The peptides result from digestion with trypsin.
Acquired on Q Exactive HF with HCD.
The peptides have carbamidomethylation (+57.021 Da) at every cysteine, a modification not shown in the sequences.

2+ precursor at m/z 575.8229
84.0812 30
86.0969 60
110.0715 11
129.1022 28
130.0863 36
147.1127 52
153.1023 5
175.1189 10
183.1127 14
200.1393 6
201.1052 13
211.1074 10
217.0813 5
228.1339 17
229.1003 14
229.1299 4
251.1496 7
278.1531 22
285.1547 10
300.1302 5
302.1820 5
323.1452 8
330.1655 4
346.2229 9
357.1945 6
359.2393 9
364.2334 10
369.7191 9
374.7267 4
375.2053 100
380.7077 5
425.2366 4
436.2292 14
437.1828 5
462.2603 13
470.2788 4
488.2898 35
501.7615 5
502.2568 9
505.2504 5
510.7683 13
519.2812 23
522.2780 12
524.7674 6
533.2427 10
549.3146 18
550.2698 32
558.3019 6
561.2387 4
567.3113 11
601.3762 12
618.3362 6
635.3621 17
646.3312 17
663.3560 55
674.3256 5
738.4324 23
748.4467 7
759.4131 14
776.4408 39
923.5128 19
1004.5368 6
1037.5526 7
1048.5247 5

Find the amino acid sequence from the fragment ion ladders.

The precursor appears at m/z 575.8229 with charge 2+; its neutral mass is 1149.631 Da.

y series (read from the C-terminus; start 19.018, water plus a proton):
y1 147.1127: +128.0949 = K
y2 278.1531: +131.0404 = M
y3 375.2053: +97.0522 = P
y4 488.2898: +113.0845 = L/I
y5 601.3762: +113.0864 = L/I
y6 738.4324: +137.0562 = H
y8 923.5128: +185.0804 = a gap consistent with A + N, or G + Q
y9 1037.5526: +114.0398 = N
Remaining mass between the last y ion and MH+: 113.09 = L/I

The b-ion series, read from the N-terminus, with a start of 1.007 (one proton):
b2 228.1339: +227.1266 = a gap consistent with A + R, or L/I + N, or Q + V
b3 285.1547: +57.0208 = G
b5 550.2698: +265.1151 = a gap consistent with H + Q
b6 663.3560: +113.0862 = L/I
b7 776.4408: +113.0848 = L/I
b9 1004.5368: +228.0960 = a gap consistent with D + L/I, or E + V, or M + P, or N + N
Last b -> MH+ - H2O (whole peptide): 128.09 = K

The complement of y 738.4324 lies 128.06 from b 285.1547: Q

The sequence assigned to this spectrum is LNGQHILPMK, and its computed mass is 1149.633 Da. The steps do not tell L from I, so the letters chosen there are not shown by the ladders.

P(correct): 99%
Peak assignments: K-17 immonium (84.0812) | L/I immonium (86.0969) | H immonium (110.0715) | y1-18 (129.1022) | y1-17 (130.0863) | y1 (147.1127) | a2 (200.1393) | int PM-28 (201.1052) | b2-17 (211.1074) | b2 (228.1339) | int PM (229.1003) | int HI (251.1496) | y2 (278.1531) | b3 (285.1547) | int NGQ (300.1302) | int GQH (323.1452) | y3-18 (357.1945) | int HIL (364.2334) | y6^2+ (369.7191) | y3 (375.2053) | y7-17^2+ (425.2366) | int GQHI (436.2292) | y8^2+ (462.2603) | y4-18 (470.2788) | y4 (488.2898) | y9-17^2+ (510.7683) | y9^2+ (519.2812) | a5 (522.2780) | b5-17 (533.2427) | b5 (550.2698) | prec-17^2+ (567.3113) | y5 (601.3762) | a6 (635.3621) | b6-17 (646.3312) | b6 (663.3560) | y6 (738.4324) | a7 (748.4467) | b7-17 (759.4131) | b7 (776.4408) | y8 (923.5128) | b9 (1004.5368) | y9 (1037.5526)